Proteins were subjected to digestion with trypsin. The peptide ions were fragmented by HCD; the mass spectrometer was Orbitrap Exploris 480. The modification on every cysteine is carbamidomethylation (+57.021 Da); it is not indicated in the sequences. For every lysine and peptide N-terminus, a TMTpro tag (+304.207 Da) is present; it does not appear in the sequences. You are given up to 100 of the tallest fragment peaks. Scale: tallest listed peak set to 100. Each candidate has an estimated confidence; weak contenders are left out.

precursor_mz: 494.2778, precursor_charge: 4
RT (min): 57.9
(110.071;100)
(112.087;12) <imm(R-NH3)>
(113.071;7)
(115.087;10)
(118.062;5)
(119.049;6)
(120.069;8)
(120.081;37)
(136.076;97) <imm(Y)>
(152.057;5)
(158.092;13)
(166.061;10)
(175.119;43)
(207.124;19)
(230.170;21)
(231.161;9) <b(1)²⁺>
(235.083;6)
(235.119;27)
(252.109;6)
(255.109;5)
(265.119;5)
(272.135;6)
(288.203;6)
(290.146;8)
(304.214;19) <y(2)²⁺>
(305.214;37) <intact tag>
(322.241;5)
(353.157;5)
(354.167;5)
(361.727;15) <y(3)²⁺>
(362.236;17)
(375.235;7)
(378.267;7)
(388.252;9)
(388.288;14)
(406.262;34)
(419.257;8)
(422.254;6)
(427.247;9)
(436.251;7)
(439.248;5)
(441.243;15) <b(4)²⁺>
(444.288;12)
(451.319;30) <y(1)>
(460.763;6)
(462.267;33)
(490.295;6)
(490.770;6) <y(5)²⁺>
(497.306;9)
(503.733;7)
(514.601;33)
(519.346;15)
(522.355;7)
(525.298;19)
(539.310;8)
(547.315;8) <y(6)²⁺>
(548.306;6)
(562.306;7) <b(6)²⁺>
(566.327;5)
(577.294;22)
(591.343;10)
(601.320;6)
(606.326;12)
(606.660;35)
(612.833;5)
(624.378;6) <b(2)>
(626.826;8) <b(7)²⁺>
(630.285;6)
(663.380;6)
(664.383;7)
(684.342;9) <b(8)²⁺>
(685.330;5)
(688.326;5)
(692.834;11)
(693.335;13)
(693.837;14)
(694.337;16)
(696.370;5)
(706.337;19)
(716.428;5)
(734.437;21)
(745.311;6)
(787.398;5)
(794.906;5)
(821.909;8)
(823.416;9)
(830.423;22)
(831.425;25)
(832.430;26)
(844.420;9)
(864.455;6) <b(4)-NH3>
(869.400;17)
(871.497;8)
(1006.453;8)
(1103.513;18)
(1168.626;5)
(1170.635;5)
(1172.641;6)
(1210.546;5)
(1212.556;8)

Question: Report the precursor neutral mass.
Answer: 1973.082 Da [(m/z − 1.00728) × 4].

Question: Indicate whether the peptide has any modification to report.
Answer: No, none.

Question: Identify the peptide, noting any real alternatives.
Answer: RYQEIEEDRK, 0.99
Apparently also in the isolation window: TLTNHPHYEDSSLR, 4+, precursor 494.26. Ions: y(1) 175.119, y(2) 288.203, y(3) 375.235, y(4) 462.267, b(2) 519.346, y(5) 577.294, y(6) 706.337, b(4) 734.437, y(7) 869.400, b(5) 871.497, y(8) 1006.453, y(9) 1103.513